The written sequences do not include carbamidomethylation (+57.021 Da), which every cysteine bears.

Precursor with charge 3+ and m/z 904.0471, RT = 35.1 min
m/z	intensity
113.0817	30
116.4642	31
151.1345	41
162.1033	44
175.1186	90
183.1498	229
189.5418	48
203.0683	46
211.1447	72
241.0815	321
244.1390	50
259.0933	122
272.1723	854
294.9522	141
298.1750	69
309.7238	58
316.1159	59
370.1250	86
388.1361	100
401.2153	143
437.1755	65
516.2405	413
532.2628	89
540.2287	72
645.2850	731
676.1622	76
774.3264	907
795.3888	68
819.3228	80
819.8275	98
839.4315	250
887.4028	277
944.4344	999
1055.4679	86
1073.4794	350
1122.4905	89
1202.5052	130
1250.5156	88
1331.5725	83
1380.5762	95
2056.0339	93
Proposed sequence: PLSPDHSEEEEEEEEGLEEDEPR (99%)
Molecular formula: C110H164N28O52
Monoisotopic mass: 2709.1049 Da
Share of listed intensity explained: 83%
Backbone bonds with an ion: 14 of 22
Protein match: Sarcoplasmic reticulum histidine-rich calcium-binding protein (HRC, P23327)
Stretches of unproven order: P1-L2, P4-E11
Fragment matches: y1 = 175.1186, a2 = 183.1498, b2 = 211.1447, internal EE-H2O = 241.0815, internal EE = 259.0933, y2 = 272.1723, b3 = 298.1750, internal EEG = 316.1159, internal EEE-H2O = 370.1250, internal EEE = 388.1361, y3 = 401.2153, internal SPDH = 437.1755, y4 = 516.2405, y5 = 645.2850, y6 = 774.3264, b14++ = 819.3228, b14++ iso1 = 819.8275, y7 = 887.4028, y8 = 944.4344, y9-H2O = 1055.4679, y9 = 1073.4794, y10 = 1202.5052, b11 = 1250.5156, y11 = 1331.5725

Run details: Source organism: Homo sapiens. Fragmentation method: HCD.